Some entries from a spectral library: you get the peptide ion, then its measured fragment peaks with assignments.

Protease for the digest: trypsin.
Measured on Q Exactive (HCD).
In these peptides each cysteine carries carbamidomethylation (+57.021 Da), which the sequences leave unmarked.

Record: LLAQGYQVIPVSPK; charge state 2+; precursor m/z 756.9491
699.41 [100]
527.32 [68] (y5+)
812.50 [42]
129.10 [39] (y1-H2O+)
157.10 [29]
199.18 [29] (a2+)
1258.62 [26]
227.18 [26] (b2+)
927.52 [24]
262.15 [23]
1143.60 [21]
331.20 [18] (y3+)
175.12 [18]
244.17 [16] (y2+)
1087.61 [16] (y10+)
1056.56 [14]
640.40 [14] (y6+)
147.11 [12] (y1+)
200.10 [10]
256.17 [10]
299.06 [9]
211.14 [9]
739.47 [9] (y7+)
489.28 [9]
215.10 [8]
325.19 [8]
244.09 [8]
599.32 [7]
682.39 [7]
1030.59 [7] (y9+)
867.53 [7] (y8+)
298.21 [7] (b3+)
349.15 [7] (internal QGY)
110.07 [7]
136.08 [7] (Y immonium)
359.03 [6]
314.10 [6]
559.25 [6]
167.06 [6]
197.13 [6]
1286.70 [6] (y12+)
313.19 [6] (y3-H2O+)
130.09 [6] (y1-NH3+)
1144.59 [6]
332.11 [6]
208.16 [5]
183.08 [5]
447.13 [5]
239.09 [5]
375.23 [5]
208.18 [5]
1240.63 [5]
185.13 [5]
257.12 [5] (internal AQG)
373.13 [5]
186.09 [5]
444.17 [4]
115.59 [4]
415.04 [4]
827.49 [4]
448.22 [4]
602.36 [4]
120.08 [4]
796.00 [4]
Est. probability: 90%

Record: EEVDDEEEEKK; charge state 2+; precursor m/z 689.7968
259.09 [100] (b2+)
1021.43 [94] (y8+)
231.10 [69] (a2+)
241.08 [60] (b2-H2O+)
906.40 [49] (y7+)
129.10 [47] (y1-H2O+)
1120.50 [47] (y9+)
275.21 [38] (y2+)
791.38 [34] (y6+)
680.79 [30] (precursor-H2O++)
213.09 [27]
147.11 [26] (y1+)
662.33 [25] (y5+)
560.75 [22] (y9++)
195.08 [21]
511.22 [20] (y8++)
340.15 [19] (b3-H2O+)
215.10 [19] (internal VD)
533.29 [18] (y4+)
404.25 [18] (y3+)
240.13 [17] (internal EK-H2O)
312.15 [17]
130.09 [15] (y1-NH3+)
330.13 [14] (internal VDD)
1003.42 [14] (y8-H2O+)
453.70 [13] (y7++)
773.37 [13] (y6-H2O+)
386.24 [12] (y3-H2O+)
570.20 [11] (b5-H2O+)
360.10 [10] (internal DDE)
272.12 [10]
388.13 [9] (internal EEE)
489.14 [9] (internal DDEE)
258.14 [8] (internal EK)
616.27 [8] (y10-H2O++)
387.19 [8] (y6-H2O++)
515.28 [8] (y4-H2O+)
201.12 [8]
245.08 [8] (internal DE)
618.19 [8]
305.18 [8]
374.12 [8] (internal DEE)
747.23 [8]
257.20 [7] (y2-H2O+)
129.07 [7]
167.08 [7]
231.06 [7] (internal DD)
644.32 [7] (y5-H2O+)
888.39 [6] (y7-H2O+)
370.12 [6] (internal EEE-H2O)
455.18 [6] (b4-H2O+)
409.17 [6]
187.11 [5] (internal VD-CO)
183.11 [5]
244.16 [5]
699.25 [5] (b6-H2O+)
294.14 [5]
671.79 [4]
1102.49 [4] (y9-H2O+)
418.27 [4]
588.21 [4] (b5+)
600.17 [4]
846.30 [4] (b7+)
502.21 [4] (y8-H2O++)
Est. probability: 99%

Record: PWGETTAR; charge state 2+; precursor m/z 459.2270
247.11 [100]
136.08 [27]
187.07 [26]
275.10 [17]
634.31 [16] (y6+)
820.39 [12] (y7+)
175.12 [9] (y1+)
125.07 [7]
256.14 [6] (a2+)
313.07 [5]
129.10 [5]
153.07 [4]
202.09 [4]
259.11 [4]
159.09 [4] (W immonium)
173.13 [3]
404.15 [3]
248.16 [3]
448.25 [3] (y4+)
110.07 [3]
120.08 [2]
169.06 [2]
284.14 [2] (b2+)
333.11 [2]
147.11 [2]
441.24 [2]
376.15 [2]
304.07 [2]
257.12 [2]
450.12 [2]
231.10 [2]
185.16 [2]
283.14 [2]
130.09 [2]
260.20 [2]
128.07 [2]
287.13 [2]
158.09 [2] (y1-NH3+)
443.22 [2]
717.37 [1]
386.58 [1]
186.09 [1]
269.12 [1]
322.04 [1]
246.16 [1] (y2+)
240.10 [1]
441.11 [1]
159.08 [1]
213.16 [1]
201.09 [1]
215.07 [1]
310.15 [1]
130.05 [1]
201.12 [1]
213.09 [1]
177.10 [1]
141.07 [1]
Est. probability: 98%